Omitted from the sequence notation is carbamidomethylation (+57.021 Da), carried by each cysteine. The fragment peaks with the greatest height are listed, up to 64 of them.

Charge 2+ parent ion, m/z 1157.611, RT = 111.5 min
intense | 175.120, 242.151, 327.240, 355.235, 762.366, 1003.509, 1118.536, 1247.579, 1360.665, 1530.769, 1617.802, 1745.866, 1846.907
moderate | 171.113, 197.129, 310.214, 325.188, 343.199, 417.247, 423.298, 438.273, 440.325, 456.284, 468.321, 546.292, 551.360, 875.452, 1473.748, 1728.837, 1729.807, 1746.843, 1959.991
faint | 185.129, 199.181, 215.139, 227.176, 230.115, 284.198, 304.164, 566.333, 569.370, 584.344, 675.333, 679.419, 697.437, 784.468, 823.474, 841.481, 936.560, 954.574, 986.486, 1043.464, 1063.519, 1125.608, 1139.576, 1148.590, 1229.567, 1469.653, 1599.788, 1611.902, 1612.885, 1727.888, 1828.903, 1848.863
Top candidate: LGALLTQSGILEDQISEELER
Probability: 99%
Theoretical neutral mass: 2313.2064 Da | Cleavages seen: 19 of 20 | Precursor neutral mass: 2313.207 Da
Annotation: {"1617.802": "y14", "1360.665": "y11", "1846.907": "y16", "242.151": "b3", "1530.769": "y13", "355.235": "b4", "1247.579": "y10", "1745.866": "y15", "327.240": "a4", "1003.509": "y8", "1118.536": "y9", "762.366": "y6", "175.120": "y1", "1728.837": "y15-NH3", "1959.991": "y17", "1473.748": "y12", "440.325": "a5", "171.113": "b2", "875.452": "y7", "325.188": "internal-LTQ-H2O", "546.292": "y4", "456.284": "internal-LLTQ", "468.321": "b5", "417.247": "y3", "197.129": "internal-LT-H2O", "551.360": "b6-H2O", "343.199": "internal-LTQ", "215.139": "internal-LT", "304.164": "y2", "675.333": "y5", "841.481": "b9", "230.115": "internal-TQ", "227.176": "internal-LL", "823.474": "b9-H2O", "954.574": "b10", "199.181": "internal-LL-CO", "1828.903": "y16-H2O", "679.419": "b7-H2O", "986.486": "y8-NH3", "569.370": "b6", "1599.788": "y14-H2O", "284.198": "internal-GIL", "1229.567": "y10-H2O", "936.560": "b10-H2O", "185.129": "internal-AL"}

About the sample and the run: The sample derives from Bombyx mori. Experimental condition: material: whole animal; time: pupa, day 3 post-pupation; stage: pupa. Protease: trypsin. These are HCD spectra acquired on Orbitrap Exploris 480.